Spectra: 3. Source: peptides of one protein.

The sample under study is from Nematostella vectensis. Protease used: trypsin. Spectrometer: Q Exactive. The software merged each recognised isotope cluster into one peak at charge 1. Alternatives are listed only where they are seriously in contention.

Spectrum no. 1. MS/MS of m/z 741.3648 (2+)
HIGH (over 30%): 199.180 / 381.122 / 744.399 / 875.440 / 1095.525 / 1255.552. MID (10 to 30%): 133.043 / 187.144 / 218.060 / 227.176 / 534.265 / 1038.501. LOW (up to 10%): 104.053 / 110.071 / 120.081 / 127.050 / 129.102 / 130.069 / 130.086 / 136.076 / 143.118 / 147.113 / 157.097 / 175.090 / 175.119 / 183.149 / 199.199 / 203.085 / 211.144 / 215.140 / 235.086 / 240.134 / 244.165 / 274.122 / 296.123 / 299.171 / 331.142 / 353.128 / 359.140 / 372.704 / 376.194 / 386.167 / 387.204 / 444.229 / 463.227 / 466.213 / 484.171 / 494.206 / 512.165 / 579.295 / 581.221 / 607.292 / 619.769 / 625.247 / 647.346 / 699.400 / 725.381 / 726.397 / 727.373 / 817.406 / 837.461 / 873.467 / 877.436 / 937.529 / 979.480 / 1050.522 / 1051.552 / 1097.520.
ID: LIC[+57.0215]GYMPIASSNR
Probability: 99%
Peak identities: M immonium (104.05) | C(cam) immonium (133.04) | Y immonium (136.08) | y1+ (175.12) | int. PI-CO (183.15) | a2+ (199.18) | int. PI (211.14) | int. C[+57.0215]G (218.06) | b2+ (227.18) | int. IC[+57.0215] (274.12) | int. IC[+57.0215]G (331.14) | y7++ (372.70) | y3+ (376.19) | int. C[+57.0215]GY (381.12) | b3+ (387.20) | b4+ (444.23) | y4+ (463.23) | int. IC[+57.0215]GY (494.21) | int. C[+57.0215]GYM (512.17) | y5+ (534.27) | a5+ (579.30) | b5+ (607.29) | y11-NH3++ (619.77) | y6+ (647.35) | y7-H2O+ (726.40) | y7-NH3+ (727.37) | y7+ (744.40) | y8+ (875.44) | y9+ (1038.50) | y10+ (1095.53) | y11+ (1255.55)

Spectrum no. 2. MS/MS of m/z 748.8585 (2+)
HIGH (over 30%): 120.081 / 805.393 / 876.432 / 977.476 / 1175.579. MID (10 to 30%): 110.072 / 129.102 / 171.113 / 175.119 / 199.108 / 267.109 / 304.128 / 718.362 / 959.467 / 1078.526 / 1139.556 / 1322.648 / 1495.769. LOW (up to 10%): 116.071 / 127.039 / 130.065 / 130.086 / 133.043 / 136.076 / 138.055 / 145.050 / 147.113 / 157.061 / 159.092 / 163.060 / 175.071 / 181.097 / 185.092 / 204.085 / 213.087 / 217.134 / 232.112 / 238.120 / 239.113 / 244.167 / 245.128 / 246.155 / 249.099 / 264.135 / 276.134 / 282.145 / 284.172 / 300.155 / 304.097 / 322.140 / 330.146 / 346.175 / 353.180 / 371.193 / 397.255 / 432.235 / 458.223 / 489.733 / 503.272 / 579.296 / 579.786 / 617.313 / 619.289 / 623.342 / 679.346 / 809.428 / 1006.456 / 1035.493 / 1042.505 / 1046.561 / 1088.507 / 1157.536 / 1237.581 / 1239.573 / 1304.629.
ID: SSFPTTASTNAWAR
Probability: 99%
Peak identities: F immonium (120.08) | b2-H2O+ (157.06) | W immonium (159.09) | int. PT-CO (171.11) | b2+ (175.07) | y1+ (175.12) | int. PT-H2O (181.10) | int. PT (199.11) | int. FP-CO (217.13) | int. FP (245.13) | y2+ (246.16) | int. PTT-H2O (282.15) | int. PTT (300.16) | b3-H2O+ (304.13) | b3+ (322.14) | int. FPT (346.18) | int. PTTA (371.19) | y3+ (432.24) | int. PTTAS (458.22) | y4+ (503.27) | y11-NH3++ (579.79) | y5+ (617.31) | y6+ (718.36) | y7+ (805.39) | y8+ (876.43) | y9-H2O+ (959.47) | y9+ (977.48) | y10+ (1078.53) | y11+ (1175.58) | y12-H2O+ (1304.63) | y12+ (1322.65)

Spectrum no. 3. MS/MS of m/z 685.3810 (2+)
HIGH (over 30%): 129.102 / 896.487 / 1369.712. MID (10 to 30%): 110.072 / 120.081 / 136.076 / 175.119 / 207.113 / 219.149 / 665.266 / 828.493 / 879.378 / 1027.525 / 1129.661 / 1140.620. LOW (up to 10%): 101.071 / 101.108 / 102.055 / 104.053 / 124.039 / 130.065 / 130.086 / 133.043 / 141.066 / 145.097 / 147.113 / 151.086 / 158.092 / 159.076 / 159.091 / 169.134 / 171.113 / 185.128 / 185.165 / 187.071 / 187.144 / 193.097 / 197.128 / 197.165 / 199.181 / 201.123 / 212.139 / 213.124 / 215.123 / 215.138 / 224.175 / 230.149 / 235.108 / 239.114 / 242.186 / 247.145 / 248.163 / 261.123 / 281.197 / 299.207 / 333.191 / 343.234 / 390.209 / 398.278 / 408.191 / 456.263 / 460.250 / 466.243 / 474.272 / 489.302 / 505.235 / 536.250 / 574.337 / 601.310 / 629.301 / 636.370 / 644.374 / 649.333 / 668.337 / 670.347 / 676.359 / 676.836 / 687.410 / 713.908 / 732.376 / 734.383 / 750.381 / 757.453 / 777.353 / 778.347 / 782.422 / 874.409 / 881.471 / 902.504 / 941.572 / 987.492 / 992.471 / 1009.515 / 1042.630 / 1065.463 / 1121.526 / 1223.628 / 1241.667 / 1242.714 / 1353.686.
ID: KTLMPYFQLTK
Probability: 99%
Peak identities: Q immonium (101.07) | a1+ (101.11) | M immonium (104.05) | F immonium (120.08) | y1-H2O+ (129.10) | y1-NH3+ (130.09) | Y immonium (136.08) | y1+ (147.11) | b2-H2O+ (212.14) | b2-NH3+ (213.12) | b2+ (230.15) | y2+ (248.16) | b3+ (343.23) | int. PYF (408.19) | b4-H2O+ (456.26) | b4+ (474.27) | y4+ (489.30) | int. PYFQ (536.25) | y5+ (636.37) | int. PYFQL (649.33) | b6+ (734.38) | int. PYFQLT (750.38) | y6-NH3+ (782.42) | b7+ (881.47) | y7+ (896.49) | b8+ (1009.52) | y8+ (1027.53) | y9+ (1140.62) | b10+ (1223.63) | y10+ (1241.67)

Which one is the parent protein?
26S proteasome regulatory subunit RPN3 (NEMVEDRAFT_v1g233482, A7SQQ7).

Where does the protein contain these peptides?
LICGYMPIASSNR (77-89), SSFPTTASTNAWAR (236-249), KTLMPYFQLTK (317-327).

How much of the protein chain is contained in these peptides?
Residue count: 38 covered of 495 total (8%).